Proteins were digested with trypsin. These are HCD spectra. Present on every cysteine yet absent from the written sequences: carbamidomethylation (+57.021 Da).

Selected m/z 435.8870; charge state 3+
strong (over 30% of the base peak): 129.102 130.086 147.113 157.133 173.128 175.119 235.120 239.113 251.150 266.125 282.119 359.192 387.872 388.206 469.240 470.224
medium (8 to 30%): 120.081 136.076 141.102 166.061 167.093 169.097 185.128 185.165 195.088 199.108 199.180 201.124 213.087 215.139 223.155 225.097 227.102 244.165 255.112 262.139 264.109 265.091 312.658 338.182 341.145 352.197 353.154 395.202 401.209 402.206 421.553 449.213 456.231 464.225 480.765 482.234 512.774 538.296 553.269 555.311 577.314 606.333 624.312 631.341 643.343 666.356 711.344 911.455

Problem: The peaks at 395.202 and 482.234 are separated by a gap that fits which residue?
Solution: Gap 87.032: serine (S), residue mass 87.032.

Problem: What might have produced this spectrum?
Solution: (carb)-THLSLSHQPDK [confident]

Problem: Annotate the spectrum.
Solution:
* 129.102 = y1-H2O
* 130.086 = y1-NH3
* 147.113 = y1
* 262.139 = y2
* 264.109 = b2-H2O
* 282.119 = b2
* 312.658 = y5++
* 338.182 = internal HLS
* 341.145 = internal QPD
* 353.154 = internal SHQ
* 359.192 = y3
* 387.872 = y10+++
* 388.206 = y10+++ iso1
* 395.202 = b3
* 456.231 = y8++
* 464.225 = b4-H2O
* 469.240 = y4-H2O
* 470.224 = y4-NH3
* 482.234 = b4
* 512.774 = y9++
* 577.314 = b5-H2O
* 624.312 = y5
* 711.344 = y6
* 911.455 = y8